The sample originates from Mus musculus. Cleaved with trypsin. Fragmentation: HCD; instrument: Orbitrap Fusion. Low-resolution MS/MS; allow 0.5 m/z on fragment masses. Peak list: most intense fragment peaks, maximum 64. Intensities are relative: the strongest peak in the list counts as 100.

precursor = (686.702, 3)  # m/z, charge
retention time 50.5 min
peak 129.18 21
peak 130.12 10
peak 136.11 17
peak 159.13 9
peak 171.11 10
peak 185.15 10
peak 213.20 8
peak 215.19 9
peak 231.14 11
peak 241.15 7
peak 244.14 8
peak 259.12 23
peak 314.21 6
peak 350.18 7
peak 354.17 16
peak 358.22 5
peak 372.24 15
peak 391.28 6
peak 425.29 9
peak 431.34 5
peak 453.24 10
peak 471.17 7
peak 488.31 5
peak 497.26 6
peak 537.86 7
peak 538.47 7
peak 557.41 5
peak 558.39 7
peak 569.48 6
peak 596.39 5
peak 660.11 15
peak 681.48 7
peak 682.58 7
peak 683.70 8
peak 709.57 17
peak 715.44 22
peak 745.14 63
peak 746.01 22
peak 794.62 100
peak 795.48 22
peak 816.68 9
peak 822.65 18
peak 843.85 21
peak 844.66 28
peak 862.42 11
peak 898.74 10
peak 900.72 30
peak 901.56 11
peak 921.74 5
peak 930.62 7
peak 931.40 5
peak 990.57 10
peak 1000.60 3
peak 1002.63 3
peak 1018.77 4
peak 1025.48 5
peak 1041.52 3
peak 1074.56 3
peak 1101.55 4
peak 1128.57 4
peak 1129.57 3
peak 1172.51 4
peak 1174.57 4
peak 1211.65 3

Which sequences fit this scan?
EELVVAVEDVRKQGDLMK
Estimated probability: 99%
Not ruled out: n/a

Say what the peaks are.
y1-H2O: 129.18
a2: 231.14
b2-H2O: 241.15
b2: 259.12
b3-H2O: 354.17
b3: 372.24
y3: 391.28
b4-H2O: 453.24
b4: 471.17
y9^2: 537.86
y11^2: 660.11
y12^2: 709.57
y13^2: 745.14
y14^2: 794.62
y15^2: 843.85
y16^2: 900.72
y9: 1074.56